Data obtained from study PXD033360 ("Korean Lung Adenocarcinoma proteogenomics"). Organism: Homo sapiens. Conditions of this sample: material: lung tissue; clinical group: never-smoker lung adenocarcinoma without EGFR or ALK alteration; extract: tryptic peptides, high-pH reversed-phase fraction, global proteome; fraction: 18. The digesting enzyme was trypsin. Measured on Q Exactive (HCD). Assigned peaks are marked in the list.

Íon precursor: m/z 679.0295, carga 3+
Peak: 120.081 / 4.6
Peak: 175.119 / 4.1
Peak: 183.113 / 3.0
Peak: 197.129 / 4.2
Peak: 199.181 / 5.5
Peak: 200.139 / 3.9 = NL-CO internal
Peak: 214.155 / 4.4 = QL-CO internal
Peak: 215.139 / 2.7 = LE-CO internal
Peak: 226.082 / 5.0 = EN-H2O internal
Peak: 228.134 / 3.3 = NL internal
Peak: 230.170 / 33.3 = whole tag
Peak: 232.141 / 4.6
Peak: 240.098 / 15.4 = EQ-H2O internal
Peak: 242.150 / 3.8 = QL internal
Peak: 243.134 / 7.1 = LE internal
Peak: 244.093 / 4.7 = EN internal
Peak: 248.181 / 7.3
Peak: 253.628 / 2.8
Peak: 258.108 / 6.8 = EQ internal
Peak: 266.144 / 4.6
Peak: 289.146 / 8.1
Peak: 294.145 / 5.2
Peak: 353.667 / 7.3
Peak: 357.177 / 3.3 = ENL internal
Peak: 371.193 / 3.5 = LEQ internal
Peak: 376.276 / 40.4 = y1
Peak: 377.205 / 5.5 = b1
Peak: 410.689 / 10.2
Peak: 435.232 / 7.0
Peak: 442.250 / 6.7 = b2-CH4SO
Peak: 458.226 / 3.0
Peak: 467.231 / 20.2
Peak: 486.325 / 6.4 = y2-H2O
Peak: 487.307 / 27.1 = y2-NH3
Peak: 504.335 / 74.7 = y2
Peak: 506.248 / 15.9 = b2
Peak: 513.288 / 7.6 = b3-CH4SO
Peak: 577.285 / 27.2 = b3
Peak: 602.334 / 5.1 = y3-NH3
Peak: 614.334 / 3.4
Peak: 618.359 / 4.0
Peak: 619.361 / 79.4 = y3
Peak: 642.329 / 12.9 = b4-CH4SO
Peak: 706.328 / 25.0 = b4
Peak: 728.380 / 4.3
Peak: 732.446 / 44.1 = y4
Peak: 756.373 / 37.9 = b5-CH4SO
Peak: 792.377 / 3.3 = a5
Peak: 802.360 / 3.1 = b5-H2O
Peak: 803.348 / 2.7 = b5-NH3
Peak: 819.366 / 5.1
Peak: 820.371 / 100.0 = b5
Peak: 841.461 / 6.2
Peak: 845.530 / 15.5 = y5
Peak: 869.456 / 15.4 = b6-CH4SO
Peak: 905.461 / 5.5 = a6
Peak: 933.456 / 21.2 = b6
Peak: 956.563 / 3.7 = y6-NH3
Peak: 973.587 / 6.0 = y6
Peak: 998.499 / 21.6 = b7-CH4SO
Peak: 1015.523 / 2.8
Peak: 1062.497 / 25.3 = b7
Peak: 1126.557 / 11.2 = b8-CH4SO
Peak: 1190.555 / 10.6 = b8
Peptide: [TMT6plex]-M[Oxidation]EAENLEQLIDQK[TMT6plex] - 99%
Matched intensity: 86%; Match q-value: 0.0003; From protein: Laminin subunit gamma-1 (LAMC1, P11047); Location: 1291-1303; Precursor neutral mass: 2034.067 Da